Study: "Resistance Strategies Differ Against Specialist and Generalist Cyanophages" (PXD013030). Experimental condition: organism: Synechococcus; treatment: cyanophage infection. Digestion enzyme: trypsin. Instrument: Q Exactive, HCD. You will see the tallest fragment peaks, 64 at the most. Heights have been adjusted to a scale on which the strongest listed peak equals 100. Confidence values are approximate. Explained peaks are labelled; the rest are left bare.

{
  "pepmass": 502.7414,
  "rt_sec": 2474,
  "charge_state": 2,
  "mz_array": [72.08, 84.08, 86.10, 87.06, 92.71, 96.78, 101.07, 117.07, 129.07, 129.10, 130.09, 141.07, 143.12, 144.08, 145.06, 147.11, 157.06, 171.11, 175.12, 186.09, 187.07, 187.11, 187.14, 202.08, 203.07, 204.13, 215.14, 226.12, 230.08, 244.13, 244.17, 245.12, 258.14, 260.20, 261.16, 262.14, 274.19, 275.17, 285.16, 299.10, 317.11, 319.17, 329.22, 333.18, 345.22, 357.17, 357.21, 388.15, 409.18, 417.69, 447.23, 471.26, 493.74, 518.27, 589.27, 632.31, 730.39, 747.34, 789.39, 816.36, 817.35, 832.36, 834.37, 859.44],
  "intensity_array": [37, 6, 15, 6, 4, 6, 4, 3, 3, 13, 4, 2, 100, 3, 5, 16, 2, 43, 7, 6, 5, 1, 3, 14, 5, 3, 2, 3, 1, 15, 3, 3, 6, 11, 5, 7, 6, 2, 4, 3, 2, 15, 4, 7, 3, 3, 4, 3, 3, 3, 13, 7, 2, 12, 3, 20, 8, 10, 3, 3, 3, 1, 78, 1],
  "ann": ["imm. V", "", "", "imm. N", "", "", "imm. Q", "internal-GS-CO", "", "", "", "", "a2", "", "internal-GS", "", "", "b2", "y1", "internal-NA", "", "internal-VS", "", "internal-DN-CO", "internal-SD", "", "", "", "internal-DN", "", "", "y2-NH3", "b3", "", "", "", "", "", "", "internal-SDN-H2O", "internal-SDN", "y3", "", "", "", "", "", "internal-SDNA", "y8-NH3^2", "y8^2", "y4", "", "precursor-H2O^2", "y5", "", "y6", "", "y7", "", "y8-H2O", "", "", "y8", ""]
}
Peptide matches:
1) AVSDNAQGSR, 99%
Mods: none
Molecular formula: C38H65N15O17
Calculated monoisotopic mass: 1003.4683 Da
Matched intensity: 68%
Bonds covered: 7 of 9
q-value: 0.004